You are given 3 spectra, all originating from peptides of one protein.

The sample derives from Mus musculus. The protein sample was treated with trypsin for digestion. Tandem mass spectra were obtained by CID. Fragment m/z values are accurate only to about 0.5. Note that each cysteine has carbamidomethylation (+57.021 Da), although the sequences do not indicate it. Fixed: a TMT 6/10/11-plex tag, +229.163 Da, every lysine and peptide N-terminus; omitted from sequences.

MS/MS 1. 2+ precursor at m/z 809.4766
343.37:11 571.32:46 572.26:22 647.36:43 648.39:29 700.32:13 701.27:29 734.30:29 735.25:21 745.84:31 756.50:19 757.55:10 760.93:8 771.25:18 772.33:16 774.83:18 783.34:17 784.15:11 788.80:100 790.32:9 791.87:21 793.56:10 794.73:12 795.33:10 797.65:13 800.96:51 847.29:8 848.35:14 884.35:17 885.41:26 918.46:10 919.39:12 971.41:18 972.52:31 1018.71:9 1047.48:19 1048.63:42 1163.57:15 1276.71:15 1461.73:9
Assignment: LLDEALSPSSK
Assignment confidence: 0.99
Annotation:
343.37 b(1)
571.32 b(3)
572.26 b(3) M+1
647.36 y(4)
700.32 b(4)
734.30 y(5)
771.25 b(5)
847.29 y(6)
884.35 b(6)
918.46 y(7)
971.41 b(7)
1047.48 y(8)

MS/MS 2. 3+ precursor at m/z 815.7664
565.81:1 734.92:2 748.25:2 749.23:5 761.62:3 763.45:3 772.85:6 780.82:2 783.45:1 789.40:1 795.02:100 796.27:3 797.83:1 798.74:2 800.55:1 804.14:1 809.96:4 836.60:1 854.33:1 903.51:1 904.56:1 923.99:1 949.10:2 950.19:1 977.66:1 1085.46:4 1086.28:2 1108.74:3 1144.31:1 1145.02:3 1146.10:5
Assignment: SSFIMESQKPNVFSETR
Assignment confidence: 0.98
Annotation:
749.23 b(9)^2
761.62 y(11)^2
809.96 prec-H2O^3
1085.46 b(15)^2

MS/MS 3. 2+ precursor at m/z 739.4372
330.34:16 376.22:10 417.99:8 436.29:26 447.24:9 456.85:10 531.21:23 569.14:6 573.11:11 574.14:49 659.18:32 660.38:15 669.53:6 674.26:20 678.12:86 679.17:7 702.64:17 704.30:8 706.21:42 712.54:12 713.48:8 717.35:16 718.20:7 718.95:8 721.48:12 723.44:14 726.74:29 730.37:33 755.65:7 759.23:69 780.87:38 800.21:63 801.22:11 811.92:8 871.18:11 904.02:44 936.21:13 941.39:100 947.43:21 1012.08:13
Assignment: STLFPEPTK
Assignment confidence: 0.99
Annotation:
376.22 y(1)
417.99 b(2)
531.21 b(3)
574.14 y(3)
678.12 b(4)
679.17 b(4) M+1
730.37 prec-H2O^2
800.21 y(5)
801.22 y(5) M+1
947.43 y(6)

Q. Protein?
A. Chromosome alignment-maintaining phosphoprotein 1 (Champ1, Q8K327).

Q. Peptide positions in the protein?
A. SSFIMESQKPNVFSETR (471-487), STLFPEPTK (518-526), LLDEALSPSSK (597-607).

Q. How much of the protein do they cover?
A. Covered residues: 37/802 (5%).